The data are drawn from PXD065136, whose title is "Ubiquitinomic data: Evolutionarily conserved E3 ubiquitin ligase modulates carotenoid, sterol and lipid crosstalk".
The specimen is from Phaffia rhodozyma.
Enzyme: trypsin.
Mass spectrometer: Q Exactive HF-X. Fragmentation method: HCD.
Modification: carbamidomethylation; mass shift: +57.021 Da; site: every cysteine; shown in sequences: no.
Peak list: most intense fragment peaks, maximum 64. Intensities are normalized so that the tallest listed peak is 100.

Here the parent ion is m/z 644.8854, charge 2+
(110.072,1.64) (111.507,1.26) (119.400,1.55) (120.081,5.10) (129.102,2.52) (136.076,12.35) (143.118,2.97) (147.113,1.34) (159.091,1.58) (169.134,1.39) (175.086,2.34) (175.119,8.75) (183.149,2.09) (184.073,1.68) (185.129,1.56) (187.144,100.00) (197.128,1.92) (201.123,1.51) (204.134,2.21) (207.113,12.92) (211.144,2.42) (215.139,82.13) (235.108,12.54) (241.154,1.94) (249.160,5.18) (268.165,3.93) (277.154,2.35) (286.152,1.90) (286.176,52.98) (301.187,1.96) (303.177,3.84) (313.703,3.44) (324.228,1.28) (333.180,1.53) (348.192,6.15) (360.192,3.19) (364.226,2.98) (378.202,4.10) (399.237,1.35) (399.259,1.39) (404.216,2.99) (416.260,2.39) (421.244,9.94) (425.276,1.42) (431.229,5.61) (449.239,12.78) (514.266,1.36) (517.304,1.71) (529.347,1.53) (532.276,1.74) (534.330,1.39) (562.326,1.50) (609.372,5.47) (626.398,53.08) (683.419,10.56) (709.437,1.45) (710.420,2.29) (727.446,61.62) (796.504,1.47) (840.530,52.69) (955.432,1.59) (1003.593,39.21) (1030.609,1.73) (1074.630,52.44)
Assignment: TLAYITPLIQR
Confidence: 99%
Modified residues: none
Precursor mass error: +0.9 ppm
Explained intensity: 92%
Organism: Phaffia rhodozyma
Neutral mass: 1287.756 Da
Residues the ladder does not order: T1-L2
Identified fragments:
- a2, 187.14
- b2, 215.14
- y6, 727.45
- y5, 626.40
- b3, 286.18
- y7, 840.53
- y9, 1074.63
- y8, 1003.59
- int AY-CO, 207.11
- b4, 449.24
- int AY, 235.11
- imm. Y, 136.08
- a4, 421.24
- y1, 175.12
- int LAY, 348.19
- b4-H2O, 431.23
- y5-NH3, 609.37
- int YI-CO, 249.16
- int YIT, 378.20
- b3-H2O, 268.17
- y2, 303.18
- y5^2, 313.70
- int YIT-H2O, 360.19
- y6^2, 364.23
- int PL, 211.14
- y3, 416.26
- int YI, 277.15
- y6-NH3, 710.42
- int PL-CO, 183.15
- b2-H2O, 197.13
- y2-NH3, 286.15
- int LA, 185.13
- y4, 529.35
- b5, 562.33
- y6-H2O, 709.44
- int ITPL, 425.28
- a5, 534.33
- y3-NH3, 399.24
- int PLI, 324.23